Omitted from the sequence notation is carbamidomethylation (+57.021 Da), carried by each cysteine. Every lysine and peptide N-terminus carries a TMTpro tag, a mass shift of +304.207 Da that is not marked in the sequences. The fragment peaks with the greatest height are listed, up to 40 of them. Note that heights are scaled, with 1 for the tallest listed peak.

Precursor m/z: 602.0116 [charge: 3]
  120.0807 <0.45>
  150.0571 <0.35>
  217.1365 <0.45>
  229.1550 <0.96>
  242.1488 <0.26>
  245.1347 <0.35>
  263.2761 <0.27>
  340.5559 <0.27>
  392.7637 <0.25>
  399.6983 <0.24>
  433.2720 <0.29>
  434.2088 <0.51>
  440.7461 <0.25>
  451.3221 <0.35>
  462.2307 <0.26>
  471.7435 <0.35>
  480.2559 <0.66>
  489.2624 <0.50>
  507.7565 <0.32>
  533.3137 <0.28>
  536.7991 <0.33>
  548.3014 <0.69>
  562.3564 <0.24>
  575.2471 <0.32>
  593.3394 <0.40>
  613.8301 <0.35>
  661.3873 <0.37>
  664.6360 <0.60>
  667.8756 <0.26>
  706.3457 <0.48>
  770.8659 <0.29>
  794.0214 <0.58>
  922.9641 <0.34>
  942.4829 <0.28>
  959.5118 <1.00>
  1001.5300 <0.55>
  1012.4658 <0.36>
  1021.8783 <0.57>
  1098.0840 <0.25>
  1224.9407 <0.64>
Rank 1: QDLTQSLIMIQPI (confidence 70%)
Observed mass: 1803.013 Da
Peak labels: b6-H2O = 959.5118 | y2 = 229.1550 | b2 = 548.3014 | b3 = 661.3873 | b1 = 433.2720

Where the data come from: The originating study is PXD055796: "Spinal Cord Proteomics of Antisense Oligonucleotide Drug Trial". Organism(s): Homo sapiens. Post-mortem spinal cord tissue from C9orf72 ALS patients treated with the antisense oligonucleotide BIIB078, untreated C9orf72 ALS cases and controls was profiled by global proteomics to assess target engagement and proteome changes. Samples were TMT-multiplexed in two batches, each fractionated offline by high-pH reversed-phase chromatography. Conditions of this sample: run type: fraction series; material: spinal cord tissue; extract: high-pH reversed-phase peptide fraction; fraction: 06. Proteolytic enzyme: trypsin. Acquisition: HCD on Orbitrap Astral.